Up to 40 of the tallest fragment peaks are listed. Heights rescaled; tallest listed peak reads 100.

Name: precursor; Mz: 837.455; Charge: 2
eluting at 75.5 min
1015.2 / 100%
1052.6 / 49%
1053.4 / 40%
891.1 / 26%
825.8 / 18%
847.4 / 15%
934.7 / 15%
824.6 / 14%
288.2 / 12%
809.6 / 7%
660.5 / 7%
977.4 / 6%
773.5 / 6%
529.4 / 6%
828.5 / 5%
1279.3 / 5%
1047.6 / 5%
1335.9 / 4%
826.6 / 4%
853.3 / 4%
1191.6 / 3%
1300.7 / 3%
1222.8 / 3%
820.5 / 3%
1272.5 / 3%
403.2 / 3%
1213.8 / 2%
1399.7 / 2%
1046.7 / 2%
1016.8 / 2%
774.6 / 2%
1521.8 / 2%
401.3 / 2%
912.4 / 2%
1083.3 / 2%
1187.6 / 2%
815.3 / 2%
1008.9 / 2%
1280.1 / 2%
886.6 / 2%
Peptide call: (+43.01)-LAALADQWQFLVQK [low, 40%]; else other [low, 60%]
Neutral mass: 1672.895 Da
Fragment ions: 828.5 (parent-H2O^2) | 912.4 (b8) | 1187.6 (b10) | 1191.6 (y9) | 1300.7 (b11) | 1399.7 (b12)

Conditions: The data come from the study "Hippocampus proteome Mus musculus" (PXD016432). Sample source (organism): Mus musculus. Digestion enzyme: trypsin. Instrument: Orbitrap Fusion ETD, CID. Fragment m/z values are accurate only to about 0.5.